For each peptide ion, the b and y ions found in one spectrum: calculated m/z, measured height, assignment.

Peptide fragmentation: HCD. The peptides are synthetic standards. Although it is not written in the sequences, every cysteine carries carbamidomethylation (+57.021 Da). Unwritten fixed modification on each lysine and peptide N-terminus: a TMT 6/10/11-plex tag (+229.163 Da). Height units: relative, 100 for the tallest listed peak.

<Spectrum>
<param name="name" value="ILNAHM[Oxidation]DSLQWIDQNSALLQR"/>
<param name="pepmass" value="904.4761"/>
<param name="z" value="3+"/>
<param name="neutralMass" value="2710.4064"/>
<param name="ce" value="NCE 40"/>
<mz_values>175.119 303.178 343.254 389.742 401.233 416.262 456.338 463.260 520.773 529.346 564.289 570.381 600.383 620.831 641.418 684.861 687.415 778.477 801.458 929.516 1044.543 1157.627 1343.707</mz_values>
<intensity_values>44 8 40 52 4 12 24 12 28 8 24 68 12 4 100 4 12 24 12 40 24 16 12</intensity_values>
<annotation>"y1" "y2" "b1" "b5^2+" "y7^2+" "y3" "b2" "b6^2+" "b7^2+" "y4" "b8^2+" "b3" "y5" "b9^2+" "b4" "b10^2+" "y6" "b5" "y7" "y8" "y9" "y10" "y11"</annotation>
</Spectrum>

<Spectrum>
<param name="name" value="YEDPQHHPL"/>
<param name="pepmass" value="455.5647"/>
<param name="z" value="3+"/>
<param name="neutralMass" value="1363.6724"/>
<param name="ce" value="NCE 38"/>
<mz_values>229.155 252.140 364.696 366.214 393.234 500.240 503.272 522.276 631.331 637.303 734.356 862.414 999.473</mz_values>
<intensity_values>57 1 10 8 27 11 5 30 2 100 3 14 5</intensity_values>
<annotation>"y2" "y4^2+" "y6^2+" "y3" "b1" "b6^2+" "y4" "b2" "y5" "b3" "b4" "b5" "b6"</annotation>
</Spectrum>

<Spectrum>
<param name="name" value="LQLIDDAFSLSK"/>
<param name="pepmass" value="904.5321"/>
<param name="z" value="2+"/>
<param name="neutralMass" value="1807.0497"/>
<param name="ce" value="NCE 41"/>
<mz_values>343.254 376.276 463.308 471.313 576.392 584.397 663.424 697.481 810.492 812.508 881.529 927.535 996.556 998.572 1111.583 1145.640 1224.667 1232.672 1337.751 1465.810</mz_values>
<intensity_values>72 33 39 100 13 43 19 13 9 18 15 29 8 11 7 5 5 4 3 1</intensity_values>
<annotation>"b1" "y1" "y2" "b2" "y3" "b3" "y4" "b4" "y5" "b5" "y6" "b6" "y7" "b7" "y8" "b8" "y9" "b9" "y10" "y11"</annotation>
</Spectrum>

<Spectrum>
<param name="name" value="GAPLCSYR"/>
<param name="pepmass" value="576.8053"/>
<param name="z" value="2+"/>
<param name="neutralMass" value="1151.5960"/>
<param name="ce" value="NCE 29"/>
<mz_values>175.119 287.192 338.182 358.229 398.195 425.214 455.282 568.366 728.396 795.382 815.428 866.419 978.492</mz_values>
<intensity_values>100 21 13 91 6 14 6 44 50 76 60 16 42</intensity_values>
<annotation>"y1" "b1" "y2" "b2" "y6^2+" "y3" "b3" "b4" "b5" "y6" "b6" "y7" "b7"</annotation>
</Spectrum>

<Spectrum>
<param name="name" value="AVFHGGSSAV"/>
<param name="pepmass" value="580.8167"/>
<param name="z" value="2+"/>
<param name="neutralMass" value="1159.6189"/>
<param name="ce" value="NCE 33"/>
<mz_values>118.086 189.123 276.155 371.216 399.727 400.276 443.243 477.230 486.759 522.277 547.344 684.403 741.424</mz_values>
<intensity_values>10 14 6 38 100 13 83 8 86 46 59 38 13</intensity_values>
<annotation>"y1" "y2" "y3" "b5^2+" "b6^2+" "b2" "b7^2+" "y6" "b8^2+" "b9^2+" "b3" "b4" "b5"</annotation>
</Spectrum>

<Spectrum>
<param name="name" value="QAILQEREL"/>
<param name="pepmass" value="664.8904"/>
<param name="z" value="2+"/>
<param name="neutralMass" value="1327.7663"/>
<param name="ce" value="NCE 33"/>
<mz_values>358.229 417.246 429.266 534.822 542.350 546.288 599.343 655.434 674.347 783.493 787.431 900.515 912.535 971.552</mz_values>
<intensity_values>100 56 57 84 84 13 58 87 22 60 48 22 51 71</intensity_values>
<annotation>"b1" "y3" "b2" "b7^2+" "b3" "y4" "b8^2+" "b4" "y5" "b5" "y6" "y7" "b6" "y8"</annotation>
</Spectrum>

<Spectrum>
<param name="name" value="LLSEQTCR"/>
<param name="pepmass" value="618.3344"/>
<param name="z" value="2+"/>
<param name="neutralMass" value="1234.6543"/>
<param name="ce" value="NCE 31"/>
<mz_values>175.119 335.150 343.254 436.197 456.338 543.370 564.256 672.413 693.298 780.331 800.472 893.415 901.519 1061.550</mz_values>
<intensity_values>56 8 74 5 49 20 47 60 12 56 52 100 42 29</intensity_values>
<annotation>"y1" "y2" "b1" "y3" "b2" "b3" "y4" "b4" "y5" "y6" "b5" "y7" "b6" "b7"</annotation>
</Spectrum>

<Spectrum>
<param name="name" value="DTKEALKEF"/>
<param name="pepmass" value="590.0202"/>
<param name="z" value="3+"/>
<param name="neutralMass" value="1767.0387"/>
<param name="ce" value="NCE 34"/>
<mz_values>166.086 345.197 402.255 446.245 466.776 502.295 558.837 652.387 661.908 712.432 765.471 836.508 932.545 965.551 1116.667</mz_values>
<intensity_values>5 81 23 13 93 58 45 34 20 100 29 31 6 14 6</intensity_values>
<annotation>"y1" "b1" "b3^2+" "b2" "b4^2+" "b5^2+" "b6^2+" "y3" "y7^2+" "y8^2+" "y4" "y5" "b4" "y6" "b6"</annotation>
</Spectrum>

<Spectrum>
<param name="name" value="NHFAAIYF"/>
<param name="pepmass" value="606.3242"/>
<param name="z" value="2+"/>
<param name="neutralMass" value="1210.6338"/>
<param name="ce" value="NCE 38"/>
<mz_values>166.086 329.150 344.213 350.192 385.711 442.253 481.272 628.340 699.378 770.415 883.499</mz_values>
<intensity_values>5 11 7 100 58 1 42 10 17 30 5</intensity_values>
<annotation>"y1" "y2" "b1" "b4^2+" "b5^2+" "b6^2+" "b2" "b3" "b4" "b5" "b6"</annotation>
</Spectrum>

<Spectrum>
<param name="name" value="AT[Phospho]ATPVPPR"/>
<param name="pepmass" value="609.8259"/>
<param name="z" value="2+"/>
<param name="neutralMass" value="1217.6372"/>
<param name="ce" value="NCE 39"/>
<mz_values>175.119 272.172 301.207 369.224 468.293 482.221 553.258 565.346 654.306 666.393 737.430 850.427</mz_values>
<intensity_values>97 35 54 100 8 17 5 60 18 30 72 31</intensity_values>
<annotation>"y1" "y2" "b1" "y3" "y4" "b2" "b3" "y5" "b4" "y6" "y7" "b6"</annotation>
</Spectrum>

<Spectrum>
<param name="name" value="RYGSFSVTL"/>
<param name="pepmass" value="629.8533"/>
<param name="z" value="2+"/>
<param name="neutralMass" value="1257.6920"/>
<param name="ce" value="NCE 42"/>
<mz_values>132.102 233.150 347.198 386.271 420.732 464.248 513.782 549.335 564.306 606.356 693.388 840.457 927.489 1026.557</mz_values>
<intensity_values>38 71 21 18 28 100 18 2 5 3 8 12 34 3</intensity_values>
<annotation>"y1" "y2" "b4^2+" "b1" "b5^2+" "b6^2+" "b7^2+" "b2" "b8^2+" "b3" "b4" "b5" "b6" "b7"</annotation>
</Spectrum>

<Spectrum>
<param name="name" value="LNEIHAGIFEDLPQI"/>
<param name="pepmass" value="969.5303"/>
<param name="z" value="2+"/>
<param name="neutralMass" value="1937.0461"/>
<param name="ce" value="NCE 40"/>
<mz_values>260.160 343.254 357.213 457.297 470.297 482.774 539.316 586.340 612.851 677.372 699.424 734.885 791.427 836.483 907.520 964.541 1077.625 1468.763</mz_values>
<intensity_values>14 13 41 13 2 98 20 99 4 5 100 19 2 37 16 15 5 3</intensity_values>
<annotation>"y2" "b1" "y3" "b2" "y4" "b7^2+" "b8^2+" "b3" "b9^2+" "b10^2+" "b4" "b11^2+" "b12^2+" "b5" "b6" "b7" "b8" "b11"</annotation>
</Spectrum>

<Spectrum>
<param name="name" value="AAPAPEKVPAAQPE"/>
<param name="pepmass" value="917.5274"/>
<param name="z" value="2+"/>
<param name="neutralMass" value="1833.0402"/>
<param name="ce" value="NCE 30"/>
<mz_values>245.113 301.207 372.244 373.172 469.297 540.334 562.347 611.882 612.299 660.408 695.927 711.367 731.445 766.430 767.427 795.474 844.001 1068.625 1123.688 1222.756 1294.720 1461.883 1462.810</mz_values>
<intensity_values>13 8 29 1 1 8 4 20 7 2 15 1 25 2 2 100 1 1 2 8 3 2 5</intensity_values>
<annotation>"y2" "b1" "b2" "y3" "b3" "b4" "b7^2+" "b8^2+" "y6" "b9^2+" "b10^2+" "y7" "b11^2+" "b6" "y13^2+" "b12^2+" "b13^2+" "y8" "b7" "b8" "y10" "b11" "y12"</annotation>
</Spectrum>